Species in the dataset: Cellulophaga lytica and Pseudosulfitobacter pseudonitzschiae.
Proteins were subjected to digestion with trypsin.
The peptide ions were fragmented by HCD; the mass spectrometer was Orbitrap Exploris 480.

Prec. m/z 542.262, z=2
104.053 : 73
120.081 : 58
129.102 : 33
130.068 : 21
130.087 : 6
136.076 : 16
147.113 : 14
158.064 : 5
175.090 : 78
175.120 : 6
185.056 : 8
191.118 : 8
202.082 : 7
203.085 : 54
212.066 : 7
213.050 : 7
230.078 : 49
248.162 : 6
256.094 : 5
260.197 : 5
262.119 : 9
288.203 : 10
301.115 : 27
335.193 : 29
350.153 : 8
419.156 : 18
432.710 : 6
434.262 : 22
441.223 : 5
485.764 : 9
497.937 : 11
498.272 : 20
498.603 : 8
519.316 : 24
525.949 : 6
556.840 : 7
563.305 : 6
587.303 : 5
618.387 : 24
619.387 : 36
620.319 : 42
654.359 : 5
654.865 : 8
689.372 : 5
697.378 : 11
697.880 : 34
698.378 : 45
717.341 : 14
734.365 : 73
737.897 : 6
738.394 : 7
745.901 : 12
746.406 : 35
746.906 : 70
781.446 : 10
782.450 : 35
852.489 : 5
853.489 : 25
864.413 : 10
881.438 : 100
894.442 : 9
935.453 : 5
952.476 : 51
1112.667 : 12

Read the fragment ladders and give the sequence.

The 2+ precursor ion, m/z 542.262, has neutral mass 1082.509 Da.

Stepping through the y ions from the C-terminus, beginning from water plus a proton (19.018):
y1 147.113: +128.095 = K
y2 248.162: +101.049 = T
y3 335.193: +87.031 = S
y4 434.262: +99.069 = V
y5 563.305: +129.043 = E
y7 734.365: +171.060 = maybe G + N; order not shown
y8 881.438: +147.073 = F
y9 952.476: +71.038 = A
The gap from the last y ion to the whole peptide (MH+) is 131.04, which corresponds to M

b series, N-terminal residue first, counted from a proton (1.007):
b2 203.085: +202.078 = maybe A + M, or C + V, or D + S, or T + T; order not shown
b3 350.153: +147.068 = F

Putting the steps together: MAF<171.060>EVSTK. This is not a full sequence.

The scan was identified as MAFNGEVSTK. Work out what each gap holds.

The gap of 171.060 is NG, calculated 171.064.
The whole peptide comes to 1082.507 Da, against 1082.509 measured.

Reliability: near certain, 99%
Peak labels: 104.05 [imm M], 120.08 [imm F], 129.10 [y1-H2O], 130.09 [y1-NH3], 147.11 [y1], 175.09 [a2], 203.09 [b2], 248.16 [y2], 262.12 [internal FN], 335.19 [y3], 350.15 [b3], 432.71 [y8-NH3^2+], 434.26 [y4], 441.22 [y8^2+], 563.31 [y5], 717.34 [y7-NH3], 734.37 [y7], 864.41 [y8-NH3], 881.44 [y8], 935.45 [y9-NH3], 952.48 [y9]
Another precursor seems to contribute: DNAYVGTTLK, charge 2, m/z 541.28; its peaks: 230.08 [b2], 260.20 [y2], 301.12 [b3], 519.32 [y5], 618.39 [y6], 781.45 [y7], 852.49 [y8]